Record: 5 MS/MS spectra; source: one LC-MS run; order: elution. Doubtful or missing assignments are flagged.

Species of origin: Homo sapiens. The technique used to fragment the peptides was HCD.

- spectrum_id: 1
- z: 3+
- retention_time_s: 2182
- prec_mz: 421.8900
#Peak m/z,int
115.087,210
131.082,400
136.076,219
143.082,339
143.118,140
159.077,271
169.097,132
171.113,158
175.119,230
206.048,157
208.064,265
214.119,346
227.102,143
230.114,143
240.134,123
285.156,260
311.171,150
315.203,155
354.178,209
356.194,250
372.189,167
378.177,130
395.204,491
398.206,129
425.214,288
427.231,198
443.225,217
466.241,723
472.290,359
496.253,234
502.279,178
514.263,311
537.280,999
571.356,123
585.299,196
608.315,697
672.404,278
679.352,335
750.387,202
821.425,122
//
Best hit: SAAAAAAAAAAAYGR, fairly confident
Explained peaks: y5 at 537.28 | y4 at 466.24 | y6 at 608.32 | y3 at 395.20 | a2 at 131.08 | internal-AAA at 214.12 | internal-AA at 143.08 | y7 at 679.35 | b7 at 514.26 | b6-H2O at 425.21 | b2 at 159.08 | internal-AAAA at 285.16 | b7-H2O at 496.25 | y1 at 175.12 | imm. Y at 136.08 | b6 at 443.23 | internal-AA-CO at 115.09 | b5-H2O at 354.18 | y8 at 750.39 | b8 at 585.30 | b5 at 372.19 | b3 at 230.11 | y3-NH3 at 378.18 | y9 at 821.43

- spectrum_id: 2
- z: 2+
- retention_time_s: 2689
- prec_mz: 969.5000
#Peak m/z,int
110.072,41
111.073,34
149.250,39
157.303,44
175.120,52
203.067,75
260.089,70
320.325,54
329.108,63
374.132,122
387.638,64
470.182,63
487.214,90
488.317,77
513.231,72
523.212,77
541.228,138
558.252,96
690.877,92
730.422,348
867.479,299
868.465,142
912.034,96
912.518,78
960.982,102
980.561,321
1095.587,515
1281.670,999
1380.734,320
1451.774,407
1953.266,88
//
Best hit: SDGNIAVWDLHNQTLVR, confident
Explained peaks: y10 at 1281.67 | y9 at 1095.59 | y12 at 1451.77 | y6 at 730.42 | y8 at 980.56 | y11 at 1380.73 | y7 at 867.48 | y15++ at 868.47 | b6-NH3 at 541.23 | b4 at 374.13 | precursor-NH3++ at 960.98 | b6 at 558.25 | y11++ at 690.88 | b5 at 487.21 | y4 at 488.32 | b2 at 203.07 | b3 at 260.09 | b5-NH3 at 470.18 | y1 at 175.12 | imm. H at 110.07

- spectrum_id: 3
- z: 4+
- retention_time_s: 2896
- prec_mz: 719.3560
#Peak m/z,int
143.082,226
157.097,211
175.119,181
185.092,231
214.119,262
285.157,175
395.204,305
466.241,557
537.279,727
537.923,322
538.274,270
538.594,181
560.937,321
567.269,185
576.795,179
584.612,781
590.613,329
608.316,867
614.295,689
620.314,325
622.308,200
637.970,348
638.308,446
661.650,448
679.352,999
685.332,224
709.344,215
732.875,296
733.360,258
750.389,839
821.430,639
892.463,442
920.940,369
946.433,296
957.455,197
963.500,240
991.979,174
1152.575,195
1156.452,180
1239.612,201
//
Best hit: SPGAAYAGLHNISPQM(ox)SAAAAAAAAAAAYGR, confident
Explained peaks: y7 at 679.35 | y6 at 608.32 | y8 at 750.39 | y5 at 537.28 | y9 at 821.43 | y4 at 466.24 | y10 at 892.46 | b19++ at 920.94 | b13++ at 620.31 | y3 at 395.20 | b15++ at 732.88 | a3 at 214.12 | y8-NH3 at 733.36 | y11 at 963.50 | b2 at 185.09 | internal-AA at 143.08 | a2 at 157.10 | b13 at 1239.61 | b12 at 1152.58 | y1 at 175.12 | b12++ at 576.80 | internal-AAAA at 285.16 | b21++ at 991.98

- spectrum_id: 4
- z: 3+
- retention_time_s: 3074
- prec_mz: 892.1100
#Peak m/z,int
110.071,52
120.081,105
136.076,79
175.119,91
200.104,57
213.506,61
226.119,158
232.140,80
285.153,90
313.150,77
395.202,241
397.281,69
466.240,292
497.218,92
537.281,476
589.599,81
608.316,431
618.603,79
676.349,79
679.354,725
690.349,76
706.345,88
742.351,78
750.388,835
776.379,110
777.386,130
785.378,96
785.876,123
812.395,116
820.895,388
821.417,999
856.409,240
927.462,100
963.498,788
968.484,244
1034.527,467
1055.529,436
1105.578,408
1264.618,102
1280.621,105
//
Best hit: GAAYAGLHNISPQMSAAAAAAAAAAAYGR, confident
Explained peaks: y9 at 821.42 | y8 at 750.39 | y11 at 963.50 | y7 at 679.35 | y5 at 537.28 | y12 at 1034.53 | b11 at 1055.53 | y6 at 608.32 | y13 at 1105.58 | b17++ at 820.90 | y4 at 466.24 | b10 at 968.48 | y3 at 395.20 | b18++ at 856.41 | internal-PQ at 226.12 | b16++ isotope at 785.88 | b17-NH3++ at 812.40 | b16-H2O++ at 776.38 | b13 at 1280.62 | y27-H2O++ at 1264.62 | b20++ at 927.46 | b16++ at 785.38 | y1 at 175.12 | internal-AAAA at 285.15 | b14++ at 706.35 | y2 at 232.14 | imm. Y at 136.08 | internal-SPQ at 313.15 | b3 at 200.10 | imm. H at 110.07

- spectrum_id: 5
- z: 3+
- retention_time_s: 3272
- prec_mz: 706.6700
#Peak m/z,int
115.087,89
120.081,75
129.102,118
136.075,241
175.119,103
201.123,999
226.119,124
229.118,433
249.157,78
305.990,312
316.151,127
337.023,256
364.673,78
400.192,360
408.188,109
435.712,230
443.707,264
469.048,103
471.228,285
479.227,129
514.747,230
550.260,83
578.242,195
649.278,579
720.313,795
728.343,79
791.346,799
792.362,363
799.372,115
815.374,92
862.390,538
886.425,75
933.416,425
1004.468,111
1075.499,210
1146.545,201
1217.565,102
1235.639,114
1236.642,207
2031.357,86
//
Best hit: (ac)-FGGGGAGAAAAAAAAAAAAAAGEMNK, tentative
Explained peaks: y12 at 1075.50 | y13 at 1146.55 | y6-H2O++ at 316.15 | y1-H2O at 129.10 | y11 at 1004.47 | imm. F at 120.08